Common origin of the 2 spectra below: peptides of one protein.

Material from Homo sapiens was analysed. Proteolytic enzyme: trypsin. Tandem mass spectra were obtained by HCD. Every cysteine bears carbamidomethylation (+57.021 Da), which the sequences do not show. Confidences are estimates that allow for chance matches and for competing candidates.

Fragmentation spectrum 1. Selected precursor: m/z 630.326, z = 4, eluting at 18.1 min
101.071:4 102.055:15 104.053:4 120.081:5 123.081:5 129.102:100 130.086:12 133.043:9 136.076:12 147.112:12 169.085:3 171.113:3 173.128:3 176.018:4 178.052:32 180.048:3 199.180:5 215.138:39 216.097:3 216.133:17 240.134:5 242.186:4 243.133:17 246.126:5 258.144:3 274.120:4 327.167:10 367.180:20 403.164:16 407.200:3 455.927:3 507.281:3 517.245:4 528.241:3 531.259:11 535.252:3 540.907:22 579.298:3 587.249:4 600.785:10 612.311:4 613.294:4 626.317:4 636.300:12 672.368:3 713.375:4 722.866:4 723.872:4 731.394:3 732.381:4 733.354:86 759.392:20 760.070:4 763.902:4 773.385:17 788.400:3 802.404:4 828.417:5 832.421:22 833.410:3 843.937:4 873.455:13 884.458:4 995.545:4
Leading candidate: LECLKEPGKTSVESKVPTQMEK
Confidence in the match: secure
Also possible: none in contention
Assignments:
| m/z | ion |
|---|---|
| 101.071 | Imm-Q |
| 102.055 | Imm-E |
| 104.053 | Imm-M |
| 129.102 | y1-H2O |
| 130.086 | y1-NH3 |
| 133.043 | Imm-C(cam) |
| 147.112 | y1 |
| 215.138 | a2 |
| 216.133 | internal SK |
| 242.186 | internal LK |
| 243.133 | b2 |
| 246.126 | internal CL-CO |
| 258.144 | y2-H2O |
| 274.120 | internal CL |
| 327.167 | internal PTQ |
| 367.180 | y6^2 |
| 403.164 | b3 |
| 517.245 | y4-H2O |
| 531.259 | internal ECLK |
| 535.252 | y4 |
| 587.249 | internal PTQME |
| 636.300 | y5 |
| 733.354 | y6 |
| 759.392 | y20^3 |
| 773.385 | b6 |
| 802.404 | y21^3 |
| 832.421 | y7 |
| 843.937 | b15^2 |
| 873.455 | y16^2 |
| 884.458 | b16-H2O^2 |

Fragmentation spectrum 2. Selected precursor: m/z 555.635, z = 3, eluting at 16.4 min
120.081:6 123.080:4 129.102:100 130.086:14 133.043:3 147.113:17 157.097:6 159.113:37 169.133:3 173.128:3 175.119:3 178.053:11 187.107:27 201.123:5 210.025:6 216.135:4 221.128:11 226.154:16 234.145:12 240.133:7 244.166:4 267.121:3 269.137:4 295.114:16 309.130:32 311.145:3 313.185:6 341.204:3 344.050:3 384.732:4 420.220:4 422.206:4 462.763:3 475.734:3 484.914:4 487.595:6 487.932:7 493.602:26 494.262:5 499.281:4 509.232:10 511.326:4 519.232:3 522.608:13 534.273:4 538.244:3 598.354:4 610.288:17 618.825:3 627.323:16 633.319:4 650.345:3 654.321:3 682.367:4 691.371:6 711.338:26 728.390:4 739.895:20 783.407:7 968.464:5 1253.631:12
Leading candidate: VSPKSVVEKTTSGMSK
Confidence in the match: secure
Also possible: none in contention
Assignments:
| m/z | ion |
|---|---|
| 129.102 | y1-H2O |
| 130.086 | y1-NH3 |
| 147.113 | y1 |
| 159.113 | a2 |
| 187.107 | b2 |
| 216.135 | y2-H2O |
| 226.154 | internal PK |
| 234.145 | y2 |
| 313.185 | internal SPK |
| 420.220 | y8^2 |
| 422.206 | y4 |
| 475.734 | y9-H2O^2 |
| 493.602 | y14^3 |
| 499.281 | b5 |
| 509.232 | y5 |
| 511.326 | internal PKSVV |
| 522.608 | y15^3 |
| 534.273 | y10^2 |
| 598.354 | b6 |
| 610.288 | y6 |
| 627.323 | y12^2 |
| 682.367 | y13-H2O^2 |
| 691.371 | y13^2 |
| 711.338 | y7 |
| 739.895 | y14^2 |
| 783.407 | y15^2 |
| 968.464 | y9 |
| 1253.631 | y12 |

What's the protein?
Calcium-binding tyrosine phosphorylation-regulated protein (CABYR, O75952).

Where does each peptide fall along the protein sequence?
LECLKEPGKTSVESKVPTQMEK (80-101), VSPKSVVEKTTSGMSK (342-357).

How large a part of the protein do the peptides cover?
Coverage 8% (38/493 residues).